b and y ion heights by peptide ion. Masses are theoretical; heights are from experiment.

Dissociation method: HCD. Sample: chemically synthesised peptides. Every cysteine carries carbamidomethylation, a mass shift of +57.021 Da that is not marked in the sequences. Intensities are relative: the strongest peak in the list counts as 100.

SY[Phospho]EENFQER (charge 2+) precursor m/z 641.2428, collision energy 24
175.119	17	y1
304.162	29	y2
331.069	93	b2
432.220	45	y3
460.112	46	b3
579.289	45	y4
589.154	25	b4
597.727	6	y8(2+)
693.331	60	y5
703.197	15	b5
822.374	54	y6
850.266	15	b6
951.417	100	y7
978.324	4	b7
1107.367	5	b8
1194.446	3	y8

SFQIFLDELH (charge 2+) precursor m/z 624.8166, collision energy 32
156.077	99	y1
235.108	64	b2
269.161	37	y2
363.166	75	b3
387.195	3	y6(2+)
398.203	21	y3
476.250	13	b4
513.230	41	y4
626.314	42	y5
773.383	100	y6
886.467	56	y7
1014.525	13	y8

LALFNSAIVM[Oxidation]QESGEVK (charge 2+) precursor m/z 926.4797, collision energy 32
147.113	29	y1
185.128	100	b2
246.181	19	y2
298.213	69	b3
432.245	18	y4
519.277	40	y5
559.324	4	b5
646.356	5	b6
648.320	21	y6
717.393	4	b7
776.378	32	y7
923.414	59	y8
1022.482	92	y9
1135.566	52	y10
1206.604	40	y11
1293.635	41	y12
1407.678	48	y13
1554.747	11	y14

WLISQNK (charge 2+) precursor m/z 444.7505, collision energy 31
147.113	5	y1
261.156	39	y2
300.171	25	b2
389.214	10	y3
476.246	74	y4
589.330	100	y5
702.414	53	y6

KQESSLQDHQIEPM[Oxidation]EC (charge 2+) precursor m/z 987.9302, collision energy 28
179.048	3	y1
257.161	3	b2
308.091	5	y2
386.203	5	b3
455.126	9	y3
473.235	2	b4
552.179	100	y4
560.267	2	b5
591.281	3	b10(2+)
647.823	2	b11(2+)
673.352	4	b6
681.222	8	y5
712.344	8	b12(2+)
760.871	3	b13(2+)
794.306	2	y6
801.410	4	b7
834.388	8	b14(2+)
898.910	16	b15(2+)
916.437	10	b8
922.365	2	y7
1053.496	9	b9
1059.423	5	y8
1174.450	3	y9
1181.555	11	b10
1294.639	19	b11
1302.509	2	y10
1423.681	56	b12
1502.625	1	y12
1589.657	2	y13
1718.700	2	y14

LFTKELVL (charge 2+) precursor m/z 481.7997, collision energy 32
132.102	99	y1
231.170	30	y2
261.160	36	b2
619.345	50	b5
702.440	100	y6
732.429	68	b6
831.497	29	b7
849.508	21	y7

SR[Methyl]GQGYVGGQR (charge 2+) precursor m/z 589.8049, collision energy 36
175.119	46	y1
258.156	4	b2
417.220	27	y4
516.289	13	y5
663.321	23	b6
679.352	6	y6
736.374	37	y7
762.389	30	b7
819.411	17	b8
864.432	18	y8
876.432	27	b9
921.454	100	y9
1004.491	17	b10

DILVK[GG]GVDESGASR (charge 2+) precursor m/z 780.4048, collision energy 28
175.119	2	y1
229.118	29	b2
262.151	3	y2
333.188	1	y3
342.202	59	b3
390.210	4	y4
441.271	14	b4
477.242	8	y5
560.273	31	y10(2+)
606.284	11	y6
609.807	33	y11(2+)
666.349	28	y12(2+)
683.409	9	b5
721.311	21	y7
722.891	2	y13(2+)
740.430	1	b6
820.380	10	y8
839.499	2	b7
877.401	100	y9
1119.539	56	y10
1218.607	17	y11
1331.691	5	y12

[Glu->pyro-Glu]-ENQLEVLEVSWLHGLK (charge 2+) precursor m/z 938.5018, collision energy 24
147.113	9	y1
226.082	2	b2
260.197	3	y2
317.218	22	y3
354.141	67	b3
454.277	25	y4
467.225	59	b4
567.361	13	y5
591.338	2	y10(2+)
596.267	100	b5
640.872	4	y11(2+)
695.336	72	b6
705.393	10	y12(2+)
753.441	18	y6
761.935	10	y13(2+)
808.420	28	b7
825.964	4	y14(2+)
840.473	57	y7
937.463	23	b8
939.541	45	y8
1036.531	14	b9
1068.584	57	y9
1123.563	5	b10
1181.668	77	y10
1280.736	46	y11
1409.779	19	y12
1422.726	1	b12
1522.863	2	y13
1559.785	8	b13
1616.807	2	b14
1729.891	4	b15

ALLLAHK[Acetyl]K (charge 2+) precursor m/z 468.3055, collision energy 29
147.113	5	y1
185.128	81	b2
263.161	4	y4(2+)
298.213	47	b3
317.218	31	y2
319.703	16	y5(2+)
376.245	63	y6(2+)
411.297	5	b4
432.787	19	y7(2+)
454.277	39	y3
525.314	88	y4
619.393	2	b6
638.398	100	y5
751.482	94	y6
789.498	3	b7
864.567	2	y7

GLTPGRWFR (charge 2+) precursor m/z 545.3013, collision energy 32
171.113	100	b2
175.119	95	y1
272.160	45	b3
322.187	10	y2
332.688	2	y4(2+)
409.725	90	y6(2+)
460.248	47	y7(2+)
508.267	27	y3
516.791	8	y8(2+)
582.336	12	b6
721.389	5	y5
768.415	10	b7
818.442	37	y6
915.484	38	b8
919.490	7	y7

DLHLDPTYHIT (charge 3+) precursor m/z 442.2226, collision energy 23
120.066	27	y1
229.118	38	b2
233.150	8	y2
297.648	27	b5(2+)
346.174	12	b6(2+)
366.190	69	y6(2+)
370.208	12	y3
396.698	8	b7(2+)
479.261	12	b4
480.245	4	y8(2+)
533.272	73	y4
546.759	8	b9(2+)
594.288	100	b5
603.301	12	b10(2+)
634.320	19	y5
691.341	15	b6
731.372	15	y6

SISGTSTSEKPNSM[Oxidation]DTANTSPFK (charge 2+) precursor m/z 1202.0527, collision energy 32
147.113	12	y1
201.123	15	b2
288.155	5	b3
294.181	17	y2
345.177	8	b4
391.234	100	y3
446.225	13	b5
478.266	35	y4
533.257	7	b6
579.314	18	y5
634.304	5	b7
693.357	23	y6
764.394	15	y7
777.367	8	y14(2+)
850.379	10	b9
865.441	33	y8
978.474	15	b10
979.444	12	y18(2+)
980.468	8	y9
1058.479	7	y20(2+)
1075.527	5	b11
1101.995	22	y21(2+)
1127.504	5	y10
1214.536	7	y11
1276.602	3	b13
1425.631	62	y13
1538.664	5	b15
1553.726	13	y14
1769.801	5	y16